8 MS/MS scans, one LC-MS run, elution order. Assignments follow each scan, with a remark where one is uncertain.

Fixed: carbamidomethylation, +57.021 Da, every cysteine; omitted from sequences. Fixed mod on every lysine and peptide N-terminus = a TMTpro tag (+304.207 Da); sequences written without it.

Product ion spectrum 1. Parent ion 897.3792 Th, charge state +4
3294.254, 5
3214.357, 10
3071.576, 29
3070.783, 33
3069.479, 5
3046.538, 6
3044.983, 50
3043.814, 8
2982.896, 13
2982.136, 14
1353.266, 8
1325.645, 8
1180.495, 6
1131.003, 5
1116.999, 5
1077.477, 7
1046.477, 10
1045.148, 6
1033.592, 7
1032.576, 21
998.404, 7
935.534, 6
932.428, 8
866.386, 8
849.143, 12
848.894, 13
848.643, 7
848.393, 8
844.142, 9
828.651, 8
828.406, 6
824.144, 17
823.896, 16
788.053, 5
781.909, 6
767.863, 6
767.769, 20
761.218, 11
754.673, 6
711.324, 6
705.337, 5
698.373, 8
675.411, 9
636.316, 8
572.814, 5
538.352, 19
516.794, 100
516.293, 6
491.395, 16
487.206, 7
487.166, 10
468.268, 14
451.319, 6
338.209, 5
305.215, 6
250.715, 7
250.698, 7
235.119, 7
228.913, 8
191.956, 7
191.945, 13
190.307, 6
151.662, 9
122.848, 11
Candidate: DTDS[Phospho]TGS[Phospho]PDRDGMQPS[Phospho]PHEPPYHSK
Conf.: 60%
Not ruled out: DTDST[Phospho]GS[Phospho]PDRDGMQPS[Phospho]PHEPPYHSK [10%]; DTDS[Phospho]T[Phospho]GSPDRDGMQPS[Phospho]PHEPPYHSK [10%]; DTDS[Phospho]T[Phospho]GS[Phospho]PDRDGMQPSPHEPPYHSK [10%]
Localization is not certain.
From protein: SH3-containing GRB2-like protein 3-interacting protein 1 (Sgip1, Q8VD37)
Ion assignments (top candidate): 305.215: cleaved tag | 338.209: y(3)++ | 451.319: y(1) | 468.268: y(5)++ | 516.794: y(6)++ | 538.352: y(2) | 636.316: b(3) | 675.411: y(3) | 698.373: y(9)++ | 705.337: b(4)-H3PO4 | 935.534: y(5) | 1032.576: y(6)

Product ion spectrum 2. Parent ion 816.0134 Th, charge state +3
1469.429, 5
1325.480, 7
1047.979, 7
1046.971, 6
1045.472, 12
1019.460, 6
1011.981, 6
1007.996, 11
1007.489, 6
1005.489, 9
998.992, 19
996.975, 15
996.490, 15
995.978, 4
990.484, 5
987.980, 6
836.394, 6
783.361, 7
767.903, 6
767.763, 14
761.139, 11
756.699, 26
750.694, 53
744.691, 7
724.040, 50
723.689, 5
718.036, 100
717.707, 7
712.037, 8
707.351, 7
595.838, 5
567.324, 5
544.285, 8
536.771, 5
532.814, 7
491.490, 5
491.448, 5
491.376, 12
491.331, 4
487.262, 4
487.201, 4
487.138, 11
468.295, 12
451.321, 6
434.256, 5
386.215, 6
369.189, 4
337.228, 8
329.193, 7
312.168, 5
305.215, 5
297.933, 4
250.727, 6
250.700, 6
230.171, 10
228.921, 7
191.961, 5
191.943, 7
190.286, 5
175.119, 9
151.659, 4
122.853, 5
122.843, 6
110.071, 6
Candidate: EKS[Phospho]ES[Phospho]GGS[Phospho]EYGTGPGR
Conf.: 90%
Not ruled out: none close
Modified residues: phosphorylation on S3, phosphorylation on S5 and phosphorylation on S8
Elemental formula: C80[13C]14H153N22[15N]4O43P3
Calculated monoisotopic mass: 2445.0149 Da
Error: +1.4 ppm
Bonds covered: 8 of 15
From protein: Chromodomain helicase DNA binding protein 3 (Chd3, B1AR17)
Residues the ladder does not order: K2-S8, P14-G15
Ion assignments: 175.119: y(1) | 305.215: cleaved tag | 312.168: y(3)-NH3 | 329.193: y(3) | 369.189: y(4)-NH3 | 386.215: y(4) | 434.256: b(1) | 468.295: b(3)-H3PO4++ | 487.262: y(5) | 532.814: b(4)-H3PO4++ | 544.285: y(6) | 707.351: y(7) | 783.361: precursor-H3PO4+++ | 836.394: y(8) | 1019.460: y(11)-H3PO4

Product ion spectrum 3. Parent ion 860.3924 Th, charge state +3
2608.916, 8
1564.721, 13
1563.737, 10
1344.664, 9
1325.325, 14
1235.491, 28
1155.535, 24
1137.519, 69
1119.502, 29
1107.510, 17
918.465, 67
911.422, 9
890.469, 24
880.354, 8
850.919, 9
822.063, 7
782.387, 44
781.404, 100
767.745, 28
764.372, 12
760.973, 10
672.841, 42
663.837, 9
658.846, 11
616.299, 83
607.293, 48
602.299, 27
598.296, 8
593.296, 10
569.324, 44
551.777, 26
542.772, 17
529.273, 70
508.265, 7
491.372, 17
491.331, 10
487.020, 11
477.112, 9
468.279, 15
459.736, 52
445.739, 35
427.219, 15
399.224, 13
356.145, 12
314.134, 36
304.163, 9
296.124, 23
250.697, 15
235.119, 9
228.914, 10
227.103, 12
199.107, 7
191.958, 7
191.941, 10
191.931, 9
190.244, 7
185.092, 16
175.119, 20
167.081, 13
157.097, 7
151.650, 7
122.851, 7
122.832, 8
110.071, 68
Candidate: YTPDHPSELPEEPSS[Phospho]PQER
Conf.: 98%
Not ruled out: none close
Modified residues: phosphorylation on S15
Elemental formula: C102[13C]7H165N26[15N]2O42P
Calculated monoisotopic mass: 2578.1549 Da
Error: +0.2 ppm
Bonds covered: 12 of 18
From protein: Microtubule-associated protein 2 (Map2, P20357)
Residues the ladder does not order: P3-D4, P10-E12, P13-S15, P16-Q17
Ion assignments: 110.071: imm. H | 157.097: int PS-CO | 167.081: int PS-H2O | 175.119: y(1) | 185.092: int PS | 199.107: int TP | 227.103: int PE | 235.119: int HP | 296.124: int TPD-H2O | 304.163: y(2) | 314.134: int TPD | 356.145: int PEE | 427.219: int PSEL | 459.736: b(5)++ | 468.279: b(1) | 508.265: b(6)++ | 529.273: y(4) | 542.772: b(7)-H2O++ | 551.777: b(7)++ | 569.324: b(2) | 598.296: y(5)-H3PO4 | 607.293: b(8)-H2O++ | 616.299: b(8)++ | 663.837: b(9)-H2O++ | 672.841: b(9)++ | 781.404: b(4) | 782.387: y(7)-H3PO4 | 880.354: y(7) | 890.469: a(5) | 911.422: y(8)-H3PO4 | 918.465: b(5) | 1137.519: y(10)-H3PO4 | 1235.491: y(10) | 1344.664: b(9) | 1563.737: y(14)-H3PO4

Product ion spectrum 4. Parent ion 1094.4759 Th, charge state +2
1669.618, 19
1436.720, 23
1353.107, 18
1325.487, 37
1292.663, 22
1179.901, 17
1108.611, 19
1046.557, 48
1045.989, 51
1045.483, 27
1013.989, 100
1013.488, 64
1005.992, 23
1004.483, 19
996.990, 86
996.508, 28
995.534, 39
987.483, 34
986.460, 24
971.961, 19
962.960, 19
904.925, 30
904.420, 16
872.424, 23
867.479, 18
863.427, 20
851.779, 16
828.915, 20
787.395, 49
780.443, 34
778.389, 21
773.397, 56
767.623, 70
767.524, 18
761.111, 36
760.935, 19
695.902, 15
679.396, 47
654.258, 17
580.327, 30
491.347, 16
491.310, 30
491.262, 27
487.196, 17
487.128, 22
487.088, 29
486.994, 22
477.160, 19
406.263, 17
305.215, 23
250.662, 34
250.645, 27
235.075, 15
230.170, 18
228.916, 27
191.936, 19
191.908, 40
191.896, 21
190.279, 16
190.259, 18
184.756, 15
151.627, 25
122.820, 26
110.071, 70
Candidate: STSVTSQIS[Phospho]N[Deamidated]GSHM[Oxidation]SYT
Conf.: 65%
Not ruled out: none close
Ion assignments: 110.071: imm. H | 305.215: cleaved tag | 580.327: b(3) | 654.258: y(5) | 679.396: b(4) | 780.443: b(5) | 787.395: b(13)-H3PO4++ | 867.479: b(6) | 904.420: b(15)-H3PO4++ | 904.925: b(15)-H3PO4++ iso1 | 995.534: b(7) | 1045.483: precursor-H3PO4++ | 1045.989: precursor-H3PO4++ iso1 | 1108.611: b(8) | 1292.663: b(10)-H3PO4 | 1436.720: b(12)-H3PO4

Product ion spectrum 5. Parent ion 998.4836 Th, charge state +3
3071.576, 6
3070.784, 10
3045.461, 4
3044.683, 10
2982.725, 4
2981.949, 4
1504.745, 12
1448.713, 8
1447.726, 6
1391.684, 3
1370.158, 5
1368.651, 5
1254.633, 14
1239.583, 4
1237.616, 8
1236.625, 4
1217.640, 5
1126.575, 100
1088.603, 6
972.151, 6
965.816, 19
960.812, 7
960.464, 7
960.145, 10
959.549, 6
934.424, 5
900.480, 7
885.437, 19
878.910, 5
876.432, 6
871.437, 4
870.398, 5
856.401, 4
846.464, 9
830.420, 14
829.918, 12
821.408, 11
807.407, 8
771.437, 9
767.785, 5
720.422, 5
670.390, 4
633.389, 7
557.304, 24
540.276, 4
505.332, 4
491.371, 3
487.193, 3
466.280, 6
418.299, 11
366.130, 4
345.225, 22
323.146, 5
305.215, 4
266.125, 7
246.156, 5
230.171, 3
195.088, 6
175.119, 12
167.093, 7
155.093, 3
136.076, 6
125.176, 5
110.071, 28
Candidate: LSQSGS[Phospho]LEETEGHQPEETIPDVAR
Conf.: 95%
Not ruled out: none close
Modified residues: phosphorylation on S6
Elemental formula: C116[13C]7H199N32[15N]2O50P
Calculated monoisotopic mass: 2992.3987 Da
Error: +10.1 ppm
Bonds covered: 15 of 23
From protein: A-kinase anchor protein SPHKAP (Sphkap, Q6NSW3)
Residues the ladder does not order: G5-E11, P15-E16, P20-D21
Ion assignments: 110.071: imm. H | 167.093: int GH-CO | 175.119: y(1) | 195.088: int GH | 246.156: y(2) | 266.125: int HQ | 305.215: cleaved tag | 323.146: int GHQ | 345.225: y(3) | 418.299: b(1) | 505.332: b(2) | 540.276: y(5)-NH3 | 557.304: y(5) | 633.389: b(3) | 670.390: y(6) | 720.422: b(4) | 771.437: y(7) | 821.408: b(13)-H3PO4++ | 846.464: b(6)-H3PO4 | 870.398: b(13)++ | 885.437: b(14)-H3PO4++ | 900.480: y(8) | 934.424: b(14)++ | 959.549: b(7)-H3PO4 | 965.816: precursor-H3PO4+++ | 1126.575: y(10) | 1217.640: b(9)-H3PO4 | 1236.625: y(11)-H2O | 1237.616: y(11)-NH3 | 1239.583: y(23)-H3PO4++ | 1254.633: y(11) | 1391.684: y(12) | 1447.726: b(11)-H3PO4 | 1448.713: y(13) | 1504.745: b(12)-H3PO4

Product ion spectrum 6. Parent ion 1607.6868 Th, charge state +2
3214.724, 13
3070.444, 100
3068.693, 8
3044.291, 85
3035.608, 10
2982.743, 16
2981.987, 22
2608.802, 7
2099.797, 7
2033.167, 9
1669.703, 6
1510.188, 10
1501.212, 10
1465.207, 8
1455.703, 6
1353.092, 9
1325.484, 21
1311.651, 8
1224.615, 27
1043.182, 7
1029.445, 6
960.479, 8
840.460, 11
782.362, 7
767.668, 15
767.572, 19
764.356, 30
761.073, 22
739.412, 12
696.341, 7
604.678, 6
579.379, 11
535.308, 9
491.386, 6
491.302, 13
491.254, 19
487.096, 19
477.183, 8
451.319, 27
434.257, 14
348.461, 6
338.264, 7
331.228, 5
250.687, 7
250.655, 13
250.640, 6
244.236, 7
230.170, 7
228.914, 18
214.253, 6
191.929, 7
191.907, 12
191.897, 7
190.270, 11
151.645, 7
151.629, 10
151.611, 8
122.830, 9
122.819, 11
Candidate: ETCSPVS[Phospho]EGEEFS[Phospho]SPATN[Deamidated]TCGAK
Conf.: 75%
Not ruled out: none close
Ion assignments: 434.257: b(1) | 451.319: y(1) | 535.308: b(2) | 579.379: y(3) | 739.412: y(4) | 764.356: b(4)-H2O | 782.362: b(4) | 840.460: y(5) | 960.479: b(6)-H2O | 1224.615: y(9) | 1311.651: y(10)

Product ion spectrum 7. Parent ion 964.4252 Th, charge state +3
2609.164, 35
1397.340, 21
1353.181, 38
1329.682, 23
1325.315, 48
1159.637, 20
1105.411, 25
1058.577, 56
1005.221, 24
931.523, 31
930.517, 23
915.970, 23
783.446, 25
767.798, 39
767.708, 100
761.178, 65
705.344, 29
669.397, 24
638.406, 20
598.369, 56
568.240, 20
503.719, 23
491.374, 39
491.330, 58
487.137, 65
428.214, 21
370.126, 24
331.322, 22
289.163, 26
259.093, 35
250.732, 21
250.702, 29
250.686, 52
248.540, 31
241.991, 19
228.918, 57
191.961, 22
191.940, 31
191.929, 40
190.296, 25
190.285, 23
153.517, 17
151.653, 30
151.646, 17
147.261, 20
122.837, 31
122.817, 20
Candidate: S[Phospho]DSEN[Deamidated]GEEEEAAEAGAFNAPVINR
Conf.: 90%
Not ruled out: none close
Modified residues: phosphorylation on S1 and deamidation on N5
Elemental formula: C110[13C]7H181N30[15N]2O51P
Calculated monoisotopic mass: 2890.2467 Da
Error: +2.5 ppm
Bonds covered: 7 of 23
From protein: cAMP-dependent protein kinase type II-beta regulatory subunit (Prkar2b, P31324)
Residues the ladder does not order: S1-A11, A12-A14, G15-A16, P20-I22, N23-R24
Ion assignments: 289.163: y(2) | 598.369: y(5) | 669.397: y(6) | 705.344: b(4)-H3PO4 | 783.446: y(7) | 930.517: y(8) | 1058.577: y(10) | 1329.682: y(13)

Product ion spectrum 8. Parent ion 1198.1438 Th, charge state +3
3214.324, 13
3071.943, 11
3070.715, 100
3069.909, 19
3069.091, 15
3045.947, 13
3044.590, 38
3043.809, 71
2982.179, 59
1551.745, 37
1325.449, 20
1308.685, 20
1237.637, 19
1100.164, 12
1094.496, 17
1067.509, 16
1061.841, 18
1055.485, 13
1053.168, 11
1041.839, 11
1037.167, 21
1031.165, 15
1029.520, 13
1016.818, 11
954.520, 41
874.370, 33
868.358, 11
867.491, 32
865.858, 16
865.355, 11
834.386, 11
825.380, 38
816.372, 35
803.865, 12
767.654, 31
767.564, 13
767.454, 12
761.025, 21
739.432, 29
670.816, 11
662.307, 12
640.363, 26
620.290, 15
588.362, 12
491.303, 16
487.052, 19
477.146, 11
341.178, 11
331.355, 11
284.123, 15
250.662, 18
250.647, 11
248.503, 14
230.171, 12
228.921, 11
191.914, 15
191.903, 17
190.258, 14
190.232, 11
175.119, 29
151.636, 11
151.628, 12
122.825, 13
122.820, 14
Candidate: STFVQSPADACT[Phospho]PPDTS[Phospho]S[Phospho]AS[Phospho]EDEGSLRR
Conf.: 20%
Not ruled out: STFVQSPADACT[Phospho]PPDT[Phospho]S[Phospho]SAS[Phospho]EDEGSLRR [15%]; STFVQSPADACT[Phospho]PPDT[Phospho]SS[Phospho]AS[Phospho]EDEGSLRR [10%]; STFVQSPADACT[Phospho]PPDT[Phospho]S[Phospho]S[Phospho]ASEDEGSLRR [10%]
Localization is not certain.
Ion assignments (top candidate): 175.119: y(1) | 588.362: y(5) | 640.363: b(3) | 739.432: b(4) | 867.491: b(5) | 954.520: b(6) | 1237.637: b(9) | 1308.685: b(10) | 1551.745: b(12)-H3PO4

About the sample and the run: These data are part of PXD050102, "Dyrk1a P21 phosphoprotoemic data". The sample comes from Mus musculus. Recorded for this sample: material: whole brain; time: postnatal day 21; extract: phosphopeptide immunoaffinity enrichment. Protein cleavage by trypsin. Spectra were acquired by HCD fragmentation; the instrument was Orbitrap Fusion.